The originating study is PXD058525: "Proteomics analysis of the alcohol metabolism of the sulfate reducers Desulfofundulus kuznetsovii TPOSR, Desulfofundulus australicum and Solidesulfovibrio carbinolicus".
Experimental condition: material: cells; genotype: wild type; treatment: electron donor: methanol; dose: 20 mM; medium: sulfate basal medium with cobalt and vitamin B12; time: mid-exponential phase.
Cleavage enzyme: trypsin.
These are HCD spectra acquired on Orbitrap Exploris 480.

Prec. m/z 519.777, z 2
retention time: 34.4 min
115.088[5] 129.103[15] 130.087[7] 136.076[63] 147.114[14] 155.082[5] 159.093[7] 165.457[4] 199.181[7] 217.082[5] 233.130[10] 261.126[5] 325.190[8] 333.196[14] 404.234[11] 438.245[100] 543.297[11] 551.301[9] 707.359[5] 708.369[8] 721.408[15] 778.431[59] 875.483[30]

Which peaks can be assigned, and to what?
y1 +K at 147.114, y2 +W at 333.196, y3 +A at 404.234, y4 +F at 551.301, y6 +GI at 721.408, y7 +G at 778.431, y8 +P at 875.483, y8++ at 438.245, b2 +YP at 261.126, y1-H2O at 129.103, y1-NH3 at 130.087, a2 at 233.130, internal PG at 155.082, internal PGGI at 325.190, internal PGGIFA at 543.297, imm(Y) at 136.076, imm(W) at 159.093

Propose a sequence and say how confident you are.
1. YPGGIFAWK (prob. 0.99)

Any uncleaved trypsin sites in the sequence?
No missed sites.

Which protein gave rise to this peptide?
Methylamine utilization protein (C3Y92_13750, A0A4P6HS95, Solidesulfovibrio carbinolicus), residues 314 to 322.

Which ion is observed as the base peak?
The peak at m/z 438.245 is assigned to y8++, which represents the last 8 residues (PGGIFAWK), charge 2+.